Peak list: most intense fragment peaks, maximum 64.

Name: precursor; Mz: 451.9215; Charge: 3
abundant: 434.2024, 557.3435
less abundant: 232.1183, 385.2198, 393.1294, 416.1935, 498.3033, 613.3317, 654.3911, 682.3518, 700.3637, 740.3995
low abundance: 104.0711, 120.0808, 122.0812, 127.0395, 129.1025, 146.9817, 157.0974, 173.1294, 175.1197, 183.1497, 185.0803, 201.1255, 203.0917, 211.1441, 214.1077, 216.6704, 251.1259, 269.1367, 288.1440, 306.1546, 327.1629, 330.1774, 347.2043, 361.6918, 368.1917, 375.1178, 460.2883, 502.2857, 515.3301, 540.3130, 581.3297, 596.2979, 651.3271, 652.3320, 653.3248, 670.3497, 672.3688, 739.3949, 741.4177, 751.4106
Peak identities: y5 (557.3435), b6 (700.3637), b5 (613.3317), y6 (654.3911), b6-H2O (682.3518), b3 (385.2198), b4 (498.3033), y4 (460.2883), a6 (672.3688), y1 (175.1197), y3 (347.2043), int. PI-CO (183.1497), y3-NH3 (330.1774), y5-NH3 (540.3130), int. PI (211.1441), b3-NH3 (368.1917)
Peptide call: RLDIDSPPITAR
Posterior probability: 99%
Mods: none; Molecular formula: C58H100N18O19; Calculated monoisotopic mass: 1352.7412 Da; Share of listed intensity explained: 60%; Taxon: Homo sapiens

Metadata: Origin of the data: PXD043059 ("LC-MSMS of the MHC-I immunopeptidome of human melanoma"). Sample source (organism): Homo sapiens. The sample: extract: MHC class I immunoprecipitated peptides. Data were acquired on peptides that had not been treated with a protease. The data come from orbitrap.